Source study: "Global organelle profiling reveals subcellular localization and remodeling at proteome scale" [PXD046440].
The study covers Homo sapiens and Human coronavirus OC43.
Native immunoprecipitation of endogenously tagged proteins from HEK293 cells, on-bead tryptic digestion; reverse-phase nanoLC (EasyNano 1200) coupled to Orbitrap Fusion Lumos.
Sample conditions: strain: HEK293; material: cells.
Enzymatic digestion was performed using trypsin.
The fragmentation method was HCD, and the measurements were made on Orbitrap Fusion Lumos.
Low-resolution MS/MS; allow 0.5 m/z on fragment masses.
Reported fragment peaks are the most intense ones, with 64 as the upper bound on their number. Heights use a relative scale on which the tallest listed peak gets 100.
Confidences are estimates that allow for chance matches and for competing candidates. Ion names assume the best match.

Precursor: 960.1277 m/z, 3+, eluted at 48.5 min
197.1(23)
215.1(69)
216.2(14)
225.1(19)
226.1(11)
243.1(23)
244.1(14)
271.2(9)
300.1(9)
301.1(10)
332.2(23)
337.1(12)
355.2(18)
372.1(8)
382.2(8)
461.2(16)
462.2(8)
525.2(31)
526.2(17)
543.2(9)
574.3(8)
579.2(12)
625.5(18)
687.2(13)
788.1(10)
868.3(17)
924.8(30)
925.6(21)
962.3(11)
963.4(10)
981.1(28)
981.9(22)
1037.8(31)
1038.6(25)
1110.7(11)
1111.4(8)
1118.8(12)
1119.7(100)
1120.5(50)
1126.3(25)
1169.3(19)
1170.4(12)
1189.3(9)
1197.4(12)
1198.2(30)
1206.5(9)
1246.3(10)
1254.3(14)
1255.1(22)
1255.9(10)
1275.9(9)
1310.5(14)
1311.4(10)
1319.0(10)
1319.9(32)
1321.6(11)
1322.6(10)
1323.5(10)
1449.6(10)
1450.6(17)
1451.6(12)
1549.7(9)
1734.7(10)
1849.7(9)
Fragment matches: 332.2 y3; 461.2 y4; 574.3 y5; 687.2 y6; 962.3 y8; 1206.5 y10; 1321.6 y11; 1449.6 y12; 924.8 y16^2; 981.1 y17^2; 1037.8 y18^2; 1197.4 y21^2; 1254.3 y22^2; 1319.0 y23^2; 243.1 b2; 372.1 b3; 543.2 b5; 225.1 b2-18; 525.2 b5-18; 215.1 a2; 1322.6 y11 isotope
Peptide: EIENGVYLINGQVKDEDC[+57.0215]DLLEGQK (99%)
Calculated monoisotopic mass: 2877.3702 Da
Precursor error: -3.1 ppm
Share of listed intensity explained: 35%
Bonds covered: 15 of 24
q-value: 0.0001
Protein match: Protein odr-4 homolog (ODR4, Q5SWX8)
Organism: Homo sapiens
Measured neutral mass: 2877.361 Da